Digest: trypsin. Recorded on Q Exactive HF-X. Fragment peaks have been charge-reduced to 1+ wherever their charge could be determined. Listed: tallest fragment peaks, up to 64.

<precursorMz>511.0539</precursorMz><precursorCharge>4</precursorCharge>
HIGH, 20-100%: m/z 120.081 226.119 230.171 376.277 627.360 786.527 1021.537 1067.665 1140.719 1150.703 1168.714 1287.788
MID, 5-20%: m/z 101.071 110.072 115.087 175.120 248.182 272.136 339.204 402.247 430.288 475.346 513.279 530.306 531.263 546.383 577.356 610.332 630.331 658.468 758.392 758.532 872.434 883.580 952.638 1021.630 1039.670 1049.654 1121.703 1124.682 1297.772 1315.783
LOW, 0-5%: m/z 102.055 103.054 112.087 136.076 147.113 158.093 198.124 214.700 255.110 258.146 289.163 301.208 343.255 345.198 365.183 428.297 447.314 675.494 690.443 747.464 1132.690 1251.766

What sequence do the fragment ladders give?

The precursor at m/z 511.0539 with charge 4+ has a neutral mass of 2040.186 Da.

Reading from the C-terminal end, the y series starts at water plus a proton (19.018):
y1 175.120: +156.102 = R
y2 289.163: +114.043 = N
y3 402.247: +113.084 = L/I
y4 530.306: +128.059 = Q
y5 627.360: +97.054 = P
MH+ - last y ion: 1413.83 = an open gap

From a start of one proton (1.007), the b ions read from the N-terminal end:
b1 301.208: +300.201 = A with the terminal +229.16
b2 658.468: +357.260 = K(+229.16)
b3 786.527: +128.059 = Q
b4 883.580: +97.053 = P
b6 1067.665: +184.085 = a gap consistent with P + S
b7 1168.714: +101.049 = T
b8 1315.783: +147.069 = F

Between the cleavages of b 1315.783 and y 627.360, by the precursor mass: 99.06 = V

Sequence with mass gaps: (+229.16)-AK(+229.16)QP{184.085}TFVPQLNR. L stands for leucine or isoleucine, which have the same mass.

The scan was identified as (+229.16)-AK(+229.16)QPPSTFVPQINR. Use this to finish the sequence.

Gap 184.085 -> PS (184.085)
Its calculated mass is 2040.189 Da, and the precursor gives 2040.186.

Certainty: 99%
Fragment matches:
ion	m/z
y1+	175.120
y2+	289.163
y3+	402.247
y4+	530.306
y5+	627.360
b1+	301.208
b2+	658.468
b3+	786.527
b4+	883.580
b6+	1067.665
b7+	1168.714
b8+	1315.783
y1-NH3+	158.093
y2-NH3+	272.136
y4-NH3+	513.279
y5-NH3+	610.332
b6-H2O+	1049.654
b7-H2O+	1150.703
b8-H2O+	1297.772
a3+	758.532
a6+	1039.670
a7+	1140.719
a8+	1287.788
internal QP-CO	198.124
internal QP	226.119
internal PQI	339.204
imm(Q)	101.071
imm(R-NH3)	112.087
imm(F)	120.081
intact tag	230.171